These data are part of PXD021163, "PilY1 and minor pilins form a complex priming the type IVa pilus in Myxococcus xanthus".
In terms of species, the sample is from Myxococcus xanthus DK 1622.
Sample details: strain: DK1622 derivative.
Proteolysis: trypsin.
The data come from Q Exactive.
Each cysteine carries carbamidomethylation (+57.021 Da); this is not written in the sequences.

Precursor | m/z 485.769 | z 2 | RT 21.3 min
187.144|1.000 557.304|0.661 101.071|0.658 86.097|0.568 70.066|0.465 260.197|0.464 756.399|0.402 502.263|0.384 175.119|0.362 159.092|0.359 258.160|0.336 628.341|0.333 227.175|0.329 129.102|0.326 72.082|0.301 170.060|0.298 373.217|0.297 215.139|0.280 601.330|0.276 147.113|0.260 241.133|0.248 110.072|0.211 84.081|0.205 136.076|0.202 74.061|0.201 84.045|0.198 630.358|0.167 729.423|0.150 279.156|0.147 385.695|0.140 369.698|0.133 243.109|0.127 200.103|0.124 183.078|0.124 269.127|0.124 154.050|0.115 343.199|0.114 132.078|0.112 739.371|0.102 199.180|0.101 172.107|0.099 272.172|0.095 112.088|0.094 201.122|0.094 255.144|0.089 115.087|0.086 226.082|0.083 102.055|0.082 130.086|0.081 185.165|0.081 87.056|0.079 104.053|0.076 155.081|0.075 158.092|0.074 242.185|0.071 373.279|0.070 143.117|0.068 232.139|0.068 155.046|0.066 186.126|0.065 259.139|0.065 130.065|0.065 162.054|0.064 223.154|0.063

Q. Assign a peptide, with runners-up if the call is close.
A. TLQAPSTPR (99%)

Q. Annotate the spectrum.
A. imm. P (70.066), a1 (74.061), imm. Q-NH3 (84.045), imm. L/I (86.097), imm. Q (101.071), imm. R-NH3 (112.088), y1-NH3 (158.092), internal QA-CO (172.107), y1 (175.119), a2 (187.144), internal QA (200.103), b2 (215.139), y2-NH3 (255.144), y2 (272.172), y5²⁺ (279.156), b3 (343.199), y7-H2O²⁺ (369.698), y3 (373.217), y5 (557.304), y6 (628.341), y7-NH3 (739.371), y7 (756.399)

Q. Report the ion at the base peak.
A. m/z 187.144 is due to a2, that is, the first 2 residues (TL), charge 1+, minus CO.